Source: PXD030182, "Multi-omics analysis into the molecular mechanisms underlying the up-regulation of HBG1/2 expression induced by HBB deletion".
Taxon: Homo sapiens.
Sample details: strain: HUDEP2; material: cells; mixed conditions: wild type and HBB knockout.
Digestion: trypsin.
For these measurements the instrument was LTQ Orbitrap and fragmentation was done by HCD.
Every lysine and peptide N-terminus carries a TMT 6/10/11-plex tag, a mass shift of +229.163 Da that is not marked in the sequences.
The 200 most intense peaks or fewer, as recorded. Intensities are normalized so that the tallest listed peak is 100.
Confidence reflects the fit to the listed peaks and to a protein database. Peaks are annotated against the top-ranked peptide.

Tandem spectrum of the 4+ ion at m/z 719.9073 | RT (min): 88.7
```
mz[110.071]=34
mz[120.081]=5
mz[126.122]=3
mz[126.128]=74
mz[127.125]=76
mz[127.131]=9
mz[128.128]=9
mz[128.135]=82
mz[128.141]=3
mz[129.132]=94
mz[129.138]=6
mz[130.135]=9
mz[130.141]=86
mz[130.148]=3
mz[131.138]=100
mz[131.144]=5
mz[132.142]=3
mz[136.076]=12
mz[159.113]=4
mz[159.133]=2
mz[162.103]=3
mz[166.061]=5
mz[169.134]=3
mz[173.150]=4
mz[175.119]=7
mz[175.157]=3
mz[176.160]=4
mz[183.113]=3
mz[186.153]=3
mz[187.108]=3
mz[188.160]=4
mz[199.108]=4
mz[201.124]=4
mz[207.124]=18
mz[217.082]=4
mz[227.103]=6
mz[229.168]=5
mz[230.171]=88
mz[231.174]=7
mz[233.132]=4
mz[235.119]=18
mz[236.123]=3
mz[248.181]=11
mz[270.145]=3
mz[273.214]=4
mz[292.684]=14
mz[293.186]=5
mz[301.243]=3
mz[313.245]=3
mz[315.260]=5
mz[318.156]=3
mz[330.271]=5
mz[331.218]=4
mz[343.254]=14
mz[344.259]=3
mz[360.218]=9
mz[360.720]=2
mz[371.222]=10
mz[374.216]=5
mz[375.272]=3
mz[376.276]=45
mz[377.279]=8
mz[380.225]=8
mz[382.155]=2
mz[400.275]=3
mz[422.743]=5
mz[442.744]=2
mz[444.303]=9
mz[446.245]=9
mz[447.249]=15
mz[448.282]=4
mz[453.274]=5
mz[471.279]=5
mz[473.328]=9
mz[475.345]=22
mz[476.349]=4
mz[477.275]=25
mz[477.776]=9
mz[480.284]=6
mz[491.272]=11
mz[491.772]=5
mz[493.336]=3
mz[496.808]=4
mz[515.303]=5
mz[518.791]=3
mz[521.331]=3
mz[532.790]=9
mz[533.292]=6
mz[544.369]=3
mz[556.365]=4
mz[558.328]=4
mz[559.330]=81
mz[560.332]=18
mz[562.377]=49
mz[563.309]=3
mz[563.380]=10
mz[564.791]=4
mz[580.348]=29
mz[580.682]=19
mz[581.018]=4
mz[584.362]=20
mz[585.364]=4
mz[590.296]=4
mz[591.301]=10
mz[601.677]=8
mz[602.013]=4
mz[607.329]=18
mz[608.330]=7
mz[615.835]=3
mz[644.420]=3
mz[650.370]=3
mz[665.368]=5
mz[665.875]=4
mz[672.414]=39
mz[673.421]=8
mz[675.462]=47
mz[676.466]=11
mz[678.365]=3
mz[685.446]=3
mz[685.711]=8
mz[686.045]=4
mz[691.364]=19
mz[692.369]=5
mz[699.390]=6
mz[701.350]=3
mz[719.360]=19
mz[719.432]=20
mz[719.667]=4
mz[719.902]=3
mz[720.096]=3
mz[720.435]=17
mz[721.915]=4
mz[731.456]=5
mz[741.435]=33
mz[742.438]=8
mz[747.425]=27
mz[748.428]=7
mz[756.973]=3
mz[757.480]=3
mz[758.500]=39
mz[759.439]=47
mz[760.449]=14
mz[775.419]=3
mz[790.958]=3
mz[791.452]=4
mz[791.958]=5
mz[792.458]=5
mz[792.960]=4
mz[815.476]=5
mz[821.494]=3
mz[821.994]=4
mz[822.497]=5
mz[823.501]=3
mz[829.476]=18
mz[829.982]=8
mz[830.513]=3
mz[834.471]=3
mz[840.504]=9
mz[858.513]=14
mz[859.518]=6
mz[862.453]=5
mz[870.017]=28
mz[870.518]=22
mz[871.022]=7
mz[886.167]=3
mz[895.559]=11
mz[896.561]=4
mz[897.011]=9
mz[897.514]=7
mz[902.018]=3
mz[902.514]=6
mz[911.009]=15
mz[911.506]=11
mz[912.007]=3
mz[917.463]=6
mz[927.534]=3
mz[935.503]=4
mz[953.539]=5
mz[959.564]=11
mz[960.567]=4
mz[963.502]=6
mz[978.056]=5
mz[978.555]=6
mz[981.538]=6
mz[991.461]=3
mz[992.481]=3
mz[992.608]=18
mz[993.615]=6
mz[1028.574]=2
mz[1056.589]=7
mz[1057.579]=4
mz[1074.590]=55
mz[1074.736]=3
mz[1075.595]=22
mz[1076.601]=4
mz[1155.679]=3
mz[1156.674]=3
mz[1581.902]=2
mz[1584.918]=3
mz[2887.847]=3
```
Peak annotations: imm(H) (110.071), reporter (126.122), reporter (126.128), reporter (127.125), reporter (127.131), reporter (128.128), reporter (128.135), reporter (128.141), reporter (129.132), reporter (129.138), reporter (130.135), reporter (130.141), reporter (130.148), reporter (131.138), reporter (131.144), reporter 13C (132.142), imm(Y) (136.076), int SV-CO (159.113), int IS-H2O (183.113), int SV (187.108), int PE-CO (199.108), int IS (201.124), int PH-CO (207.124), int TD (217.082), int PE (227.103), cleaved tag (230.171), cleaved tag 13C (231.174), int PH (235.119), int PH 13C (236.123), a1 (315.260), b1 (343.254), b1 13C (344.259), y1 (376.276), y1 13C (377.279), int PHM[+15.9949] (382.155), b2 (444.303), y6-CH4SO++ (448.282), y6-H2O++ (471.279), y2 (475.345), y2 13C (476.349), y6++ (480.284), int KY-CO (493.336), int KY (521.331), y3-H2O (544.369), b3 (559.330), b3 13C (560.332), y3 (562.377), y3 13C (563.380), int PEK (584.362), int PEK 13C (585.364), y11+++ (601.677), y11+++ 13C (602.013), a4 (644.420), int EKY (650.370), b4 (672.414), b4 13C (673.421), y4 (675.462), y4 13C (676.466), b14+++ (685.711), b14+++ 13C (686.045), int DPEK (699.390), a5 (731.456), b5-H2O (741.435), b5-H2O 13C (742.438), int PEKY (747.425), int PEKY 13C (748.428), y5-CH4SO (758.500), b5 (759.439), b5 13C (760.449), y5 (822.497), y5 13C (823.501), b11++ (829.476), b11++ 13C (829.982), b6-H2O (840.504), b6 (858.513), b6 13C (859.518), y11-CH4SO++ (870.017), y11-CH4SO++ 13C (870.518), y11-CH4SO++ 13C2 (871.022), y6-CH4SO (895.559), y6-CH4SO 13C (896.561), y11++ (902.018), b12++ (911.009), b12++ 13C (911.506), b12++ 13C2 (912.007), b7 (959.564), b7 13C (960.567), int PEKYPH (981.538), y7-CH4SO (992.608), y7-CH4SO 13C (993.615), b8 (1074.590), b8 13C (1075.595), b8 13C2 (1076.601), y8-CH4SO (1155.679), y8-CH4SO 13C (1156.674)
Best hit: LTDISVTDPEKYPHM[+15.9949]LSVK
P(correct): 99%
Modifications: oxidation on M15; Formula: C121[13C]12H217N26[15N]3O38S; Intensity explained: 73%; Cleavages seen: 16 of 18; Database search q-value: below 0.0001; Source protein: U6 snRNA-associated Sm-like protein LSm2 (LSM2, Q9Y333); Residues: 40-58; Protein's organism: Homo sapiens; Residues whose order the peaks leave open: P9-K11